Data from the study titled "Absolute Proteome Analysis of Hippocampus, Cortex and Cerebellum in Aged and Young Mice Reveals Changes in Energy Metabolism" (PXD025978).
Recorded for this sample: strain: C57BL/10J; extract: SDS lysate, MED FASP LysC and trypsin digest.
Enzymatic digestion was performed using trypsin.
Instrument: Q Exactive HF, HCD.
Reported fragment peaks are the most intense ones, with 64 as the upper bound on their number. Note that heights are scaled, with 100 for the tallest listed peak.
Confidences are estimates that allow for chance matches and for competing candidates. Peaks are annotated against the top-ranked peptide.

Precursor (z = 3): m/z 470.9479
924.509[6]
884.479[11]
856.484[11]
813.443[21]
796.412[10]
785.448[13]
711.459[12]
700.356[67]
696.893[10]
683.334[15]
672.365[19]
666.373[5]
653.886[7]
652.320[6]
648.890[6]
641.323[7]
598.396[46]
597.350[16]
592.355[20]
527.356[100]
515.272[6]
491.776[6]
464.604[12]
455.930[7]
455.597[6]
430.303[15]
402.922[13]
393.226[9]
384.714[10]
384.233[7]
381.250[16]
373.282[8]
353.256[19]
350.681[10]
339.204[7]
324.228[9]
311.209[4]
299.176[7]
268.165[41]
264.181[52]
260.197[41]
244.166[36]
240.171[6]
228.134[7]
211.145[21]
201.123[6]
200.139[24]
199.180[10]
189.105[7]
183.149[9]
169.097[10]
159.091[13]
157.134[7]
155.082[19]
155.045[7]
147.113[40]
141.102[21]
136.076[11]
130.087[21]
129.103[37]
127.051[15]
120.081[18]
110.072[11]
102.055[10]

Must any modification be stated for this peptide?
None to report.

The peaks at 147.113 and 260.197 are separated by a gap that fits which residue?
Gap 113.084: leucine or isoleucine (L/I), residue mass 113.084.

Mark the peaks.
y1 +K = 147.11, y2 +I = 260.20, y3 +L = 373.28, y4 +G = 430.30, y5 +P = 527.36, y5++ = 264.18, y6 +A = 598.40, y11++ = 592.36, y12++ +I = 648.89, b2 +NI = 228.13, b3 +R = 384.23, b5 +VN = 597.35, b5++ = 299.18, b6 +C = 700.36, b6++ = 350.68, b7 +L = 813.44, b8 +A = 884.48, y1-H2O = 129.10, y1-NH3 = 130.09, b6-NH3 = 683.33, b7-NH3 = 796.41, a2 = 200.14, a6 = 672.37, a7 = 785.45, a8 = 856.48, internal AP-CO = 141.10, internal PG = 155.08, internal AP = 169.10, internal PGL = 268.17, internal LAPG = 339.20, internal PGLI = 381.25

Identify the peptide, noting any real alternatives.
NIRVNCLAPGLIK
ID confidence: firm, 99%

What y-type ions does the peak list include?
y1, y2, y3, y4, y5, y6, y11 and y12.

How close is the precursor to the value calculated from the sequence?
Against the calculated m/z of 470.9465, the error is +3.0 ppm.